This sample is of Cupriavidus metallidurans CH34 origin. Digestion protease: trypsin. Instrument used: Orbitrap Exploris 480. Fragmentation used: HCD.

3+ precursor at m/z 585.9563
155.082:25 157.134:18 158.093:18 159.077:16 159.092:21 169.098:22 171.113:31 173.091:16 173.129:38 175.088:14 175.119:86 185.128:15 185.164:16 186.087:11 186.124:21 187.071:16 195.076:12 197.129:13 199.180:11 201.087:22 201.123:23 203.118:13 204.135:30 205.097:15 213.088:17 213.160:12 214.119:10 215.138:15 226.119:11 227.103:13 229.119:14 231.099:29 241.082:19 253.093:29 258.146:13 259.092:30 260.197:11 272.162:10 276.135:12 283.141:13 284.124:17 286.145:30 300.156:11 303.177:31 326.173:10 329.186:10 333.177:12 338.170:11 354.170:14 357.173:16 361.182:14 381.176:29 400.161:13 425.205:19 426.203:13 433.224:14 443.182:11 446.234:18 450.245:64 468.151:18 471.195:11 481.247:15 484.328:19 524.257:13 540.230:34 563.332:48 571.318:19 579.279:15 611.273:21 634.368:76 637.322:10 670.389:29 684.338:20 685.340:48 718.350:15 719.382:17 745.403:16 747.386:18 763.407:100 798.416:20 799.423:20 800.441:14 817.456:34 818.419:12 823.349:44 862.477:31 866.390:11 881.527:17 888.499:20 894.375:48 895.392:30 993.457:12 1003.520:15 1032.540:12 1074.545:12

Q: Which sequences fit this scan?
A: PGEPPTEDAVEALFQR
How sure: almost certain

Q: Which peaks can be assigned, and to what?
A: 155.082 b2, 158.093 y1-NH3, 175.119 y1, 284.124 b3, 286.145 y2-NH3, 300.156 internal AVE, 303.177 y2, 381.176 b4, 425.205 internal EPPT, 433.224 y3-NH3, 450.245 y3, 540.230 internal PPTED, 563.332 y4, 579.279 b6, 634.368 y5, 745.403 y6-H2O, 763.407 y6, 823.349 b8, 862.477 y7, 866.390 a9, 894.375 b9, 993.457 b10

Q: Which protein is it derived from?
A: DNA-directed RNA polymerase subunit beta (rpoB, Q1LI20), residues 376 to 391.